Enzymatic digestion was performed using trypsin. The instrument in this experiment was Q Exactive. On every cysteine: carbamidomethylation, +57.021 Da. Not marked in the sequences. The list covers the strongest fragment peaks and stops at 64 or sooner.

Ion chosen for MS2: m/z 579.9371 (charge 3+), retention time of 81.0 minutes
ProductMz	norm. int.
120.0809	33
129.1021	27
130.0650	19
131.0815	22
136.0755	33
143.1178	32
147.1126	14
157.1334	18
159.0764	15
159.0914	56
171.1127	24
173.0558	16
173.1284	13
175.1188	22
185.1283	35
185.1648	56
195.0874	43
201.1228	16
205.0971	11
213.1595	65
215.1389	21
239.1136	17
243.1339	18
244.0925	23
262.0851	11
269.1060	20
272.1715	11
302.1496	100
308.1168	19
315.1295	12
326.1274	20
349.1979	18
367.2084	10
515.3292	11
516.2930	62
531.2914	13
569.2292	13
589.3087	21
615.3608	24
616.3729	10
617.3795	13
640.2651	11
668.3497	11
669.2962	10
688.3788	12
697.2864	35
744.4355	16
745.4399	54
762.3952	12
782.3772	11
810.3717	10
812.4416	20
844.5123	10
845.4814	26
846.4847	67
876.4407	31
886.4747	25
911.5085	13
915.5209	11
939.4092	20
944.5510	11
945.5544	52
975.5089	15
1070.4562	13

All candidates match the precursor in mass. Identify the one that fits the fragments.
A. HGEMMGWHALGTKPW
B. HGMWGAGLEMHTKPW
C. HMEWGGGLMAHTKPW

Best fit: B

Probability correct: 99%
Matched peaks: y1+ 205.0971, y2+ 302.1496, y4+ 531.2914, y5+ 668.3497, b2+ 195.0874, b3+ 326.1274, b5+ 569.2292, b6+ 640.2651, b7+ 697.2864, b8+ 810.3717, b9+ 939.4092, b10+ 1070.4562, b3-H2O+ 308.1168, a7+ 669.2962, a8+ 782.3772, internal HTK-H2O 349.1979, internal HTK 367.2084, immonium W 159.0914